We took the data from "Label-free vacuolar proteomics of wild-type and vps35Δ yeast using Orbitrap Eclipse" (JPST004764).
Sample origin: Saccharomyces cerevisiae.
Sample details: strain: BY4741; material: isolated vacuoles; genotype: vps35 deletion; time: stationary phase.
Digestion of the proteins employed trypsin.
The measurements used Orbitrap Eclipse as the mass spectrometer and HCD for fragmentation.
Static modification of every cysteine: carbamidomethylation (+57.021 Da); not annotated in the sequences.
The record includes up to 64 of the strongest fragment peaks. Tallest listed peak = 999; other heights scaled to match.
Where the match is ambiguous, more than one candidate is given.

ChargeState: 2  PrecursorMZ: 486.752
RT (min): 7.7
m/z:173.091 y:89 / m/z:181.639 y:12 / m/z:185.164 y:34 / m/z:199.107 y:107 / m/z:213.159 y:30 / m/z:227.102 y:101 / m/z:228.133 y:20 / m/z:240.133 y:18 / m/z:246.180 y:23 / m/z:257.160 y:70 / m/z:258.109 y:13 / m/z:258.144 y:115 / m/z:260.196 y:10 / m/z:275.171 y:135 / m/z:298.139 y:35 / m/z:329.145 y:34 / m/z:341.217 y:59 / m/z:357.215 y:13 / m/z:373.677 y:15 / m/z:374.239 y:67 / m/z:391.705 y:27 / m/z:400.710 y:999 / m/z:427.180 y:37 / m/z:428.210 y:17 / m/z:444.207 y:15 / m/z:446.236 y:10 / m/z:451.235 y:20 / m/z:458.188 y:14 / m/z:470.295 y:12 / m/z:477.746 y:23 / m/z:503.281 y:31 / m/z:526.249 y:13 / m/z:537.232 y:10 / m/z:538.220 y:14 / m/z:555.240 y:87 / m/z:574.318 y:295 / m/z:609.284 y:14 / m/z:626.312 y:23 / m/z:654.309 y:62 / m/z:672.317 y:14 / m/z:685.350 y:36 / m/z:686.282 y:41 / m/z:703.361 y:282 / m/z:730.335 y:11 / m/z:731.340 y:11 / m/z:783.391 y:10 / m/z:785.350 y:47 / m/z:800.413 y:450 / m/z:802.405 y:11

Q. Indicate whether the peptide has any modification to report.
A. None to report.

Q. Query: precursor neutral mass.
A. First m/z − 1.00728, then × 2: 971.489 Da.

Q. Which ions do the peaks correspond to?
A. [(173.09, "b2"), (199.11, "int. TP"), (227.10, "int. PE"), (228.13, "int. QV"), (246.18, "y2"), (258.11, "int. EQ"), (298.14, "int. PEA"), (329.15, "int. AEQ"), (357.22, "y3-NH3"), (374.24, "y3"), (391.71, "y7-H2O++"), (400.71, "y7++"), (427.18, "int. PEAE"), (428.21, "int. AEQV"), (451.24, "y8++"), (458.19, "int. EAEQ"), (477.75, "parent-H2O++"), (503.28, "y4"), (555.24, "int. PEAEQ"), (574.32, "y5"), (654.31, "int. PEAEQV"), (685.35, "y6-H2O"), (703.36, "y6"), (783.39, "y7-NH3"), (800.41, "y7")]

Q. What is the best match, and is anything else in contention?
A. ATPEAEQVK
ID confidence: 0.99